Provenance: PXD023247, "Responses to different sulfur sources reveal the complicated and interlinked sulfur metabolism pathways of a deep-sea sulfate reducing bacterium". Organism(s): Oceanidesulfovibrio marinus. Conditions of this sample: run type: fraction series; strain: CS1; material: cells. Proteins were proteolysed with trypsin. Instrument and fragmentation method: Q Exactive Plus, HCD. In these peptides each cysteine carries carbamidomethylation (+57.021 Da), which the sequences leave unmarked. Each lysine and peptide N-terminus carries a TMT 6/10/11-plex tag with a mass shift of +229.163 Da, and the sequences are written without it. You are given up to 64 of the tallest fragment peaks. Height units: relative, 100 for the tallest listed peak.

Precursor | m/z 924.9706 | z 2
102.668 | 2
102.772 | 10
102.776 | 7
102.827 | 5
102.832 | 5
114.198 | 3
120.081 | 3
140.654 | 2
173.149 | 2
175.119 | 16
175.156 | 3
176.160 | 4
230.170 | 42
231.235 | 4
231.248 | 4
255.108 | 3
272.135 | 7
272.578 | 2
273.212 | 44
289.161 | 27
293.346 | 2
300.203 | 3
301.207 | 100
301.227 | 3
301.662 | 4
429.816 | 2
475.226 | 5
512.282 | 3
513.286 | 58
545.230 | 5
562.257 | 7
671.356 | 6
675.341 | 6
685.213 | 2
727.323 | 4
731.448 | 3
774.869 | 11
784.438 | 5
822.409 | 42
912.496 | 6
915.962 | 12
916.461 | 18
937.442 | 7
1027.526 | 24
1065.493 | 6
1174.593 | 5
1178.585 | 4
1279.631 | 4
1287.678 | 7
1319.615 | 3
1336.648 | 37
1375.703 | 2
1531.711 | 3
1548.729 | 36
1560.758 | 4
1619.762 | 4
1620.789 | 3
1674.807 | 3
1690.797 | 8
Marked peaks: 175.119 is y1 +R, 289.161 is y2 +N, 475.226 is y4 +GE, 562.257 is y5 +S, 675.341 is y6 +L, 822.409 is y7 +F, 937.442 is y8 +D, 1065.493 is y9 +Q, 1178.585 is y10 +L, 1279.631 is y11 +T, 1336.648 is y12 +G, 1548.729 is y14 +PD, 774.869 is y14^2+, 301.207 is b1 +A, 513.286 is b3 +PD, 671.356 is b5 +GT, 784.438 is b6 +L, 912.496 is b7 +Q, 1027.526 is b8 +D, 1174.593 is b9 +F, 1287.678 is b10 +L, 1560.758 is b13 +SGE, 1674.807 is b14 +N, 272.135 is y2-NH3, 545.230 is y5-NH3, 1319.615 is y12-NH3, 1531.711 is y14-NH3, 273.212 is a1, 915.962 is prec-H2O^2+, 916.461 is prec-NH3^2+, 120.081 is F immonium, 230.170 is cleaved tag
Top candidate: APDGTLQDFLSGENR, near certain, 99%
Intensity explained: 85%
Cleavages seen: 12 of 14
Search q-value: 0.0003
Source protein: Pyruvate:ferredoxin oxidoreductase (nifJ, A0ABX6NC80)
Residues: 1123-1137
Precursor neutral mass: 1847.927 Da